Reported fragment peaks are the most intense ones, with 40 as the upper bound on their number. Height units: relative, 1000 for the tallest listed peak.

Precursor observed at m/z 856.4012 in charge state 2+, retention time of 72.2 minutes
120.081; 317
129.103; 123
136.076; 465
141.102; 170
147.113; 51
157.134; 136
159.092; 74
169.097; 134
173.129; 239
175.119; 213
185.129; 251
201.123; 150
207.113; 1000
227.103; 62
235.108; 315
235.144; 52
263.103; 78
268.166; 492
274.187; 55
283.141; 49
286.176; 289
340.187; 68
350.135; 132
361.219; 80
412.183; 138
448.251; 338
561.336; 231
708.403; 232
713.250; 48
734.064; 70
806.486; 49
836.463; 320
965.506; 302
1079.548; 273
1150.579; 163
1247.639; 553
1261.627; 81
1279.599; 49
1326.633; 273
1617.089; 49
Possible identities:
1) SFDDPANEQFLSSVR 99%
PTMs: none
Calculated mass: 1710.7849 Da
Bonds covered: 13 of 14
Precursor neutral mass: 1710.788 Da
Ions assigned: 207.113 is a(2), 1247.639 is y(11), 448.251 is y(4), 836.463 is y(7), 120.081 is imm F, 235.108 is b(2), 965.506 is y(8), 1079.548 is y(9), 173.129 is internal LS-CO, 708.403 is y(6), 561.336 is y(5), 175.119 is y(1), 141.102 is internal PA-CO, 1150.579 is y(10), 201.123 is internal LS, 412.183 is internal PANE, 169.097 is internal PA, 350.135 is b(3), 361.219 is y(3), 263.103 is internal FD, 274.187 is y(2), 283.141 is internal PAN

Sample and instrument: The digesting enzyme was trypsin. Data acquired on Q Exactive.